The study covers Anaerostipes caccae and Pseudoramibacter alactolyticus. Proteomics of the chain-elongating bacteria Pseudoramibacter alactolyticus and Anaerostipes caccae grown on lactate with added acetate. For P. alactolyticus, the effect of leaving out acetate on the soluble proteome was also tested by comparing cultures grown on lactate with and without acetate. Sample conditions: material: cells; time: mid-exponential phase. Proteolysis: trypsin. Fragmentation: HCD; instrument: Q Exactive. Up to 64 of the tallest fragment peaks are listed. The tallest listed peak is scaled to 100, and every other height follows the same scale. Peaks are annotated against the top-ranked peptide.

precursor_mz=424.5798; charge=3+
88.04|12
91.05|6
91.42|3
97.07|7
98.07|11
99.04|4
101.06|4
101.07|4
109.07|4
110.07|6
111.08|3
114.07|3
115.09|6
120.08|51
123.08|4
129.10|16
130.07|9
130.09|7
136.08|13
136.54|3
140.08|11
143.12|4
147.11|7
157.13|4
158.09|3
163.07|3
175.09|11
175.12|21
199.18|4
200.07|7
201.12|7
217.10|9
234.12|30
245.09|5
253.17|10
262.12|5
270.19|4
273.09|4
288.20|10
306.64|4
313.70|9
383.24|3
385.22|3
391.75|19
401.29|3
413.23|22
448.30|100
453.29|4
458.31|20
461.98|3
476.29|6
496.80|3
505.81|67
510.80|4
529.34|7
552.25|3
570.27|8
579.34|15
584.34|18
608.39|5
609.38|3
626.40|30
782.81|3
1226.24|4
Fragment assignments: 175.12 -> y1; 288.20 -> y2; 401.29 -> y3; 458.31 -> y4; 529.34 -> y5; 626.40 -> y6; 313.70 -> y6++; 391.75 -> y7++; 448.30 -> y8++; 505.81 -> y9++; 579.34 -> y10++; 262.12 -> b2; 158.09 -> y1-NH3; 270.19 -> y2-H2O; 383.24 -> y7-NH3++; 496.80 -> y9-H2O++; 245.09 -> b2-NH3; 234.12 -> a2; 385.22 -> int(DLR); 88.04 -> immonium D; 120.08 -> immonium F
Proposed peptide: NFDLRPAGIIR (confident)
Modifications: none; Chemical formula: C57H94N18O15; Error: +2.3 ppm; Explained intensity: 60%; Precursor neutral mass: 1270.718 Da; Stretches of unproven order: none